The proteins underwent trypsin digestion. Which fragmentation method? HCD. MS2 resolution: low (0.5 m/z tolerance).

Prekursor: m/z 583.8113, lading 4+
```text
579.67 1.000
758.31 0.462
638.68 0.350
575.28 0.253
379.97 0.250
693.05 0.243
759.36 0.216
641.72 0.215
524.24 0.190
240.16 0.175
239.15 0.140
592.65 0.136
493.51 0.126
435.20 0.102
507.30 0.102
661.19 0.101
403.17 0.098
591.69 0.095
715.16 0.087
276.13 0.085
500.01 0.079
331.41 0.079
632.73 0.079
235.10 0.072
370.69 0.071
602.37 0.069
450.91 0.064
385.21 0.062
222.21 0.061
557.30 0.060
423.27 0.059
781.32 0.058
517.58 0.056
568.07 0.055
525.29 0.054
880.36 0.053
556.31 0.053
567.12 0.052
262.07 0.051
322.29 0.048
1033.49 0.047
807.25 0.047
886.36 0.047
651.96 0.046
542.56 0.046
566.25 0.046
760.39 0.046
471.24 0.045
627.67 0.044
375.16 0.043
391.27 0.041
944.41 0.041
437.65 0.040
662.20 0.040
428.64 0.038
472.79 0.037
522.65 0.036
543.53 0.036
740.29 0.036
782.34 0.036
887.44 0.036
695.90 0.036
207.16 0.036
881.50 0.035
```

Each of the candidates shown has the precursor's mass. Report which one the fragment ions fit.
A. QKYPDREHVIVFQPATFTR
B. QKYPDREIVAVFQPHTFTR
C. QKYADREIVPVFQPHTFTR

B (QKYPDREIVAVFQPHTFTR). Counting the matched b and y ions gives 11 for A, 19 for B and 14 for C.

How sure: 99%
Matched peaks:
mz,ion
239.15,b2-18
240.16,b2-17
276.13,y2
379.97,y6^2+
403.17,b3-17
423.27,y3
435.20,y11^3+
507.30,y4-17
524.24,y4
525.29,y4 M+1
579.67,precursor-18^4+
591.69,b10-18^2+
602.37,y10^2+
638.68,y16^3+
641.72,b11-18^2+ or b11-17^2+
651.96,y11^2+
661.19,y5
662.20,y5 M+1
693.05,y17^3+
758.31,y6
759.36,y6 M+1
886.36,y7
1033.49,y8